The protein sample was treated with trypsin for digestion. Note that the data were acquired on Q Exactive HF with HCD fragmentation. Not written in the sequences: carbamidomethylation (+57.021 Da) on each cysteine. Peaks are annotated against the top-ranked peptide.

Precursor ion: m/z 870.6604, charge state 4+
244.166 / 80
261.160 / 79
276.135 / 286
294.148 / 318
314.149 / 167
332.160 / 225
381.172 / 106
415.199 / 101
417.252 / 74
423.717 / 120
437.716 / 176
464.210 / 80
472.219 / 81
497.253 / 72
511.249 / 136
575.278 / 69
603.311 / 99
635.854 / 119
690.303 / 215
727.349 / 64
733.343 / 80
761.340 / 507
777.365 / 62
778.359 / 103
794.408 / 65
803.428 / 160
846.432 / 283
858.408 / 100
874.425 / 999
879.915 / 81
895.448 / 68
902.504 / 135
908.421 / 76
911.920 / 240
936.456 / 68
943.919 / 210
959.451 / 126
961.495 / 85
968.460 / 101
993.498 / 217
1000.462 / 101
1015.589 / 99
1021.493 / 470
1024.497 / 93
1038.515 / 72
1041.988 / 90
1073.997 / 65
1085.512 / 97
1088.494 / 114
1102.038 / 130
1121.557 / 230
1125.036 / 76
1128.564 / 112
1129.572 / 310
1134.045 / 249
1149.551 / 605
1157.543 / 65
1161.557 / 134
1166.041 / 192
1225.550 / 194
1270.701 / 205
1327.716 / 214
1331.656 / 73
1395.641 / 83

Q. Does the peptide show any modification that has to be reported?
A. Yes. Modification entry: oxidation on M15 and oxidation on M29.

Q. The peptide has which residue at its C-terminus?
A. Lysine (K)

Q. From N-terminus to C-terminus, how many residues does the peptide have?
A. 30 amino acid residues.

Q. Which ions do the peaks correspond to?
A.
294.148 → y(2)
858.408 → y(7)
959.451 → y(8)
1088.494 → y(9)
1225.550 → y(10)
1395.641 → y(12)
777.365 → y(14)++
943.919 → y(17)++
1000.462 → y(18)++
1073.997 → y(19)++
1166.041 → y(21)++
464.210 → b(3)
690.303 → b(5)
761.340 → b(6)
381.172 → b(6)++
874.425 → b(7)
437.716 → b(7)++
1021.493 → b(8)
511.249 → b(8)++
1149.551 → b(9)
575.278 → b(9)++
794.408 → y(7)-CH4SO
895.448 → y(8)-CH4SO
1024.497 → y(9)-CH4SO
1161.557 → y(10)-CH4SO
1331.656 → y(12)-CH4SO
911.920 → y(17)-CH4SO++
968.460 → y(18)-CH4SO++
1041.988 → y(19)-CH4SO++
733.343 → a(6)
846.432 → a(7)
993.498 → a(8)
1121.557 → a(9)
261.160 → int. LF
276.135 → int. FQ
314.149 → int. PSF-H2O
332.160 → int. PSF

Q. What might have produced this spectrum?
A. FRCPEALFQPSFLGM(+15.99)ESAGIHETSYNSIM(+15.99)K (prob. 99%)